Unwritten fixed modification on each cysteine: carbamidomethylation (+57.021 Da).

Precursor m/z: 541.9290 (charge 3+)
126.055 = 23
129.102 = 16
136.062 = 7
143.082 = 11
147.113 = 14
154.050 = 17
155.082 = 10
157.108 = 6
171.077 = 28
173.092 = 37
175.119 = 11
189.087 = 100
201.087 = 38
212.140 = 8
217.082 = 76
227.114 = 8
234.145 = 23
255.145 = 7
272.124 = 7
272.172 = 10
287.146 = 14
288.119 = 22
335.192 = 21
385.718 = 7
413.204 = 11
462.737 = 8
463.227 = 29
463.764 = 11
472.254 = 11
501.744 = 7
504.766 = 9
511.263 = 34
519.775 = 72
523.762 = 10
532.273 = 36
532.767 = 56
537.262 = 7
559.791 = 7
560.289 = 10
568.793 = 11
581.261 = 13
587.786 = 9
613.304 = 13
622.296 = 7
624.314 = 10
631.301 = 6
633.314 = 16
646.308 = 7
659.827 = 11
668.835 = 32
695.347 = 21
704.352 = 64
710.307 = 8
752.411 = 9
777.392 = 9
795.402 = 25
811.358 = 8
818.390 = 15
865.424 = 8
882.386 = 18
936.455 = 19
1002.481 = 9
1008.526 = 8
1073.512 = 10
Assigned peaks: [(129.10, "y_1-H2O"), (143.08, "internal AA"), (147.11, "y_1"), (173.09, "internal EA-CO"), (189.09, "a_2"), (201.09, "internal EA"), (217.08, "b_2"), (234.15, "y_2"), (272.12, "internal EAA"), (288.12, "b_3"), (335.19, "y_3"), (472.25, "y_4"), (504.77, "y_9++"), (559.79, "y_10-H2O++"), (560.29, "y_10-H2O++ isotope"), (568.79, "y_10++"), (624.31, "y_11-H2O++"), (633.31, "y_11++"), (659.83, "y_12-H2O++"), (668.84, "y_12++"), (695.35, "y_13-H2O++"), (704.35, "y_13++"), (777.39, "y_7-H2O"), (795.40, "y_7"), (1008.53, "y_9")]
What it could be:
#1 SEAAEQGRPPEHTSK [near certain, 99%]
Formula: C66H106N22O26 | Calculated mass: 1622.7649 Da | Explained intensity: 51% | Backbone bonds with an ion: 10 of 14 | Species: Homo sapiens | Measured neutral mass: 1622.765 Da

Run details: This one is from Homo sapiens. Recorded for this sample: clinical group: histologically normal; time: adult; material: monocytes; extract: basic reversed-phase peptide fractionation; method: basic reversed-phase fractionation, LTQ Orbitrap Elite; fraction: 16. Fragmented using HCD.